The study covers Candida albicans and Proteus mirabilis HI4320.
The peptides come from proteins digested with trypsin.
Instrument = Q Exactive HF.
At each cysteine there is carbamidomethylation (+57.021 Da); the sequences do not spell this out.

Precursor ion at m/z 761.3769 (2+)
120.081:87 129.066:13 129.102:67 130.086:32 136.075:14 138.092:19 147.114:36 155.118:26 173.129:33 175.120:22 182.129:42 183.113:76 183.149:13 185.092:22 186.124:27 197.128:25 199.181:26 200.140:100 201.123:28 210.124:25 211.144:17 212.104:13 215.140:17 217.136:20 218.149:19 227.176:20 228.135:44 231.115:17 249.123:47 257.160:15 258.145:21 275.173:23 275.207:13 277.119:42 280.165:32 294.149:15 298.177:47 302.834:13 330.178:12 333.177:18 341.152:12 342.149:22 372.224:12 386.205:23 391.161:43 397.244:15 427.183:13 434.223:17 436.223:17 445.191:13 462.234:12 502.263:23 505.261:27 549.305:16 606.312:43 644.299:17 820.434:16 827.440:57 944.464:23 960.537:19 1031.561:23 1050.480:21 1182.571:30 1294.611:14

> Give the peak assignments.
147.114 y1 +K, 275.173 y2 +Q, 505.261 y4 +TE, 606.312 y5 +T, 820.434 y7 +TL, 1050.480 y9 +DD, 1294.611 y11 +ML, 228.135 b2 +QV, 129.102 y1-18, 130.086 y1-17, 257.160 y2-18, 258.145 y2-17, 386.205 y3-18, 210.124 b2-18, 342.149 b3-17, 200.140 a2, 445.191 int. LDDT

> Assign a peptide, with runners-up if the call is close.
QVMLDDTLTTEQK (prob. 99%)